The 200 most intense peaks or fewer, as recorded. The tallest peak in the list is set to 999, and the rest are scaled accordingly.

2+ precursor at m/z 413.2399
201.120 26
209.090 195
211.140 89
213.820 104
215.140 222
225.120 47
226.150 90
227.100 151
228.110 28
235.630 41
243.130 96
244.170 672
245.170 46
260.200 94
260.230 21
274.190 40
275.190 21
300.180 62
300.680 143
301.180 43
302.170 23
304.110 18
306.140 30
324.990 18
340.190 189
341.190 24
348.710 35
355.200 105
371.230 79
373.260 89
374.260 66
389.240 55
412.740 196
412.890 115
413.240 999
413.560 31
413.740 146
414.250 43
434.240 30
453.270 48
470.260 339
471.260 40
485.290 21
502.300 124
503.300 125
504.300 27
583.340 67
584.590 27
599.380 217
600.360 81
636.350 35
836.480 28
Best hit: ELLPEPK, strong, 85%
PTMs: none
Chemical formula: C38H64N8O12
Precursor mass error: +1.1 ppm
Cleavages seen: 5 of 6
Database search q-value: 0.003
Measured neutral mass: 824.465 Da
Order taken from the database: P6-K7
Explained peaks:
413.240 prec++
244.170 y2
470.260 y4
215.140 a2
209.090 internal PE-H2O
227.100 internal PE
413.740 prec++ isotope
355.200 y3-H2O
243.130 b2
583.340 y5
453.270 b4
225.120 b2-H2O
235.630 y4++
471.260 y4 isotope
348.710 y6++

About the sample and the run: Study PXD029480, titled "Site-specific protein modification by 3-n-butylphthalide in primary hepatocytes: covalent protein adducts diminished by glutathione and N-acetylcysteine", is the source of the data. Sample: Rattus norvegicus. The digestion used trypsin. Instrument for these spectra: Q Exactive HF-X.